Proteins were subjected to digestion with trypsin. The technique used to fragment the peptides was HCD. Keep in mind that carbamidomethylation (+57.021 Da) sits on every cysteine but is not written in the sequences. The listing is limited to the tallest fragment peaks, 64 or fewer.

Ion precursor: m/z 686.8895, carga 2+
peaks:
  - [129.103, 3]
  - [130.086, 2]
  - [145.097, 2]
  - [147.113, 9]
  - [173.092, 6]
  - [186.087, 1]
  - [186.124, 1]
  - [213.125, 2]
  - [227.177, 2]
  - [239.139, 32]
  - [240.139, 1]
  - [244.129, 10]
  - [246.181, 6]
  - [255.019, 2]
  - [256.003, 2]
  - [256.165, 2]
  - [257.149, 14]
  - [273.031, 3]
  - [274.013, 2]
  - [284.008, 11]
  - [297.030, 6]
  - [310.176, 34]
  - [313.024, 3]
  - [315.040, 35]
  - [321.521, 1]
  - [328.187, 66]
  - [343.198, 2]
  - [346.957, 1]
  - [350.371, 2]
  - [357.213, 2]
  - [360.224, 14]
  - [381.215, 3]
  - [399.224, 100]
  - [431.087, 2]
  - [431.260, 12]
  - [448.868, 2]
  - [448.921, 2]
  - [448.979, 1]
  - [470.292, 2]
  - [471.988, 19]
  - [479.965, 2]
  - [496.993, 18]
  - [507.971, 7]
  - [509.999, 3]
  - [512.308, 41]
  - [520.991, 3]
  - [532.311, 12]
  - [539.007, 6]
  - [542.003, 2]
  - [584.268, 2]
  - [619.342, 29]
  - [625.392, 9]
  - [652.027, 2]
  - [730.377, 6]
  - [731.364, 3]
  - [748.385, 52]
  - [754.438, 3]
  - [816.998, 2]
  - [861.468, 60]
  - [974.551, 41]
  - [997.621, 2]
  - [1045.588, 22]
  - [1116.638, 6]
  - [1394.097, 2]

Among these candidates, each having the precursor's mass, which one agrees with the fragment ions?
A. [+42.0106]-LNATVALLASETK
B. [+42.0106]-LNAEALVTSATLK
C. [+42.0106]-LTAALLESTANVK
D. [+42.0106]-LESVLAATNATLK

Choose C, [+42.0106]-LTAALLESTANVK. Compare the matched b and y ions: 1 for A, 2 for B, 18 for C and 1 for D.

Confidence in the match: 99%
Marked peaks:
129.103 → y(1)-18
130.086 → y(1)-17
145.097 → TA-28 internal
147.113 → y(1)
173.092 → TA internal
186.087 → AN internal
227.177 → LL internal
239.139 → b(2)-18
240.139 → b(2)-18 13C
244.129 → TAA internal
246.181 → y(2)
256.165 → AAL internal
257.149 → b(2)
310.176 → y(6)^2+
328.187 → b(3)
343.198 → y(3)-17
357.213 → TAAL internal
360.224 → y(3)
381.215 → b(4)-18
399.224 → b(4)
431.260 → y(4)
512.308 → b(5)
532.311 → y(5)
619.342 → y(6)
625.392 → b(6)
730.377 → y(7)-18
731.364 → y(7)-17
748.385 → y(7)
754.438 → b(7)
861.468 → y(8)
974.551 → y(9)
1045.588 → y(10)
1116.638 → y(11)